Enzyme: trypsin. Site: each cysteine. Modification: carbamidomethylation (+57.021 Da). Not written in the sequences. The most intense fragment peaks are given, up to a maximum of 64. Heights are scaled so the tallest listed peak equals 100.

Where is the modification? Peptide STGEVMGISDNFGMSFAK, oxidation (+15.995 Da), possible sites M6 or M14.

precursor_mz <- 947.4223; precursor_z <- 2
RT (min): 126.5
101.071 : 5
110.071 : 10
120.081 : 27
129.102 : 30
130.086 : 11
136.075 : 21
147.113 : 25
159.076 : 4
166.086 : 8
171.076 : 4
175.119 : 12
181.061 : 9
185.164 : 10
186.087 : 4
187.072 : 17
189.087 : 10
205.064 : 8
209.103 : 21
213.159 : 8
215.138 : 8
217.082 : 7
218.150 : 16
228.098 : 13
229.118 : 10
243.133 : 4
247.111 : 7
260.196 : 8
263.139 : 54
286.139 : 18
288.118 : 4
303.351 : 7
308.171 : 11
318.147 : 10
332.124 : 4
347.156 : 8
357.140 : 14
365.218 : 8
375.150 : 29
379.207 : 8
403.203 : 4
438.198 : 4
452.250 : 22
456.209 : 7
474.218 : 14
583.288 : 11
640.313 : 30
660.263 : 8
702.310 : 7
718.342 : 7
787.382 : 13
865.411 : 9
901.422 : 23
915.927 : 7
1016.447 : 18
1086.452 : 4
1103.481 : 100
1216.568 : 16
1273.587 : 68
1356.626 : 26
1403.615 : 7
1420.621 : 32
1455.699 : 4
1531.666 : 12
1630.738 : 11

Modified at M6: STGEVM[+15.9949]GISDNFGMSFAK. y6 at 640.313, y10 at 1103.481 and y12 at 1273.587 can be matched with the modification on M6, but not with it on M14.

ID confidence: 0.99
What each peak is:
120.081 imm. F
129.102 y1-18
130.086 y1-17
147.113 y1
159.076 int TG
171.076 b2-18
187.072 int GE
189.087 b2
205.064 int M[+15.9949]G
218.150 y2
228.098 b3-18
229.118 int EV
247.111 int VM[+15.9949]
286.139 int GEV
288.118 int TGE
318.147 int M[+15.9949]GI
347.156 a4
357.140 b4-18
365.218 y3
375.150 b4
452.250 y4
456.209 b5-18
474.218 b5
583.288 y5
640.313 y6
660.263 b7-18
787.382 y7
901.422 y8
1016.447 y9
1086.452 y10-17
1103.481 y10
1216.568 y11
1273.587 y12
1356.626 y13-64
1420.621 y13
1455.699 y14-64